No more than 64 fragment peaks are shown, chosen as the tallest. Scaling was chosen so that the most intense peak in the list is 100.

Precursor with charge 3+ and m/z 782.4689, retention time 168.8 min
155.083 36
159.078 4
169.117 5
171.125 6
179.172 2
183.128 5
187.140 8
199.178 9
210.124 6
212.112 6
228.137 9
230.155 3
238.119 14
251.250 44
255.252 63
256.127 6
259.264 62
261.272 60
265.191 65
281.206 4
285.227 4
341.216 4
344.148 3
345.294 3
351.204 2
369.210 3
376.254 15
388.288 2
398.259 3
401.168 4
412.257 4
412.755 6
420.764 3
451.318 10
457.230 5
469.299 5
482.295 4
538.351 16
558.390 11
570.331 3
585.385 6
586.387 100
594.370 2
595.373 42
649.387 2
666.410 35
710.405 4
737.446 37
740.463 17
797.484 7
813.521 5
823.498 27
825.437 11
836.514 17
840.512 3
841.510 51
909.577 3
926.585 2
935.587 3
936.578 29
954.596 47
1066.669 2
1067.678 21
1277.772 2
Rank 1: [TMTpro]-APLPGTLLLDDVVAAGSK[TMTpro]
Assignment confidence: secure, 99%
Other contenders: none
Chemical formula: C94[13C]14H183N21[15N]4O31
Precursor error: -0.6 ppm
Matched intensity: 56%
Protein match: Medium-chain acyl-CoA ligase ACSF2, mitochondrial (Acsf2, G3HBE7)
Protein's organism: Cricetulus griseus
Precursor neutral mass: 2344.385 Da
Stretches of unproven order: P2-L3, P4-G5, L9-D11
Fragment matches:
ion	m/z
y1	451.318
y2	538.351
y3	595.373
y4	666.410
y5	737.446
y6	836.514
y7	935.587
b1	376.254
b3	586.387
b5	740.463
b6	841.510
b7	954.596
b8	1067.678
y4-NH3	649.387
b6-H2O	823.498
b7-H2O	936.578
b10-H2O	1277.772
a3	558.390
int PG	155.083
int GT	159.078
int PGT-H2O	238.119
int PGT	256.127
int VVAA	341.216
int LDD	344.148
int LPGT	369.210
int LLDD	457.230
int PGTLL	482.295

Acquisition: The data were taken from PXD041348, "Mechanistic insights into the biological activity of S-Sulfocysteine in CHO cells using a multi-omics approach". Material from Cricetulus griseus was analysed. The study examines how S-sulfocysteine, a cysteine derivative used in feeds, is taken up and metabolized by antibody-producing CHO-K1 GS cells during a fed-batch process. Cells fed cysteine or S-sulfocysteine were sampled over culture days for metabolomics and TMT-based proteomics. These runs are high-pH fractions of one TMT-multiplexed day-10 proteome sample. Sample conditions: run type: fraction series; strain: CHO-K1 GS; material: cells; extract: tryptic peptides, high pH reversed-phase fraction; fraction: fraction 3. Digestion of the proteins employed trypsin. Measurements were performed with timsTOF Pro as the instrument.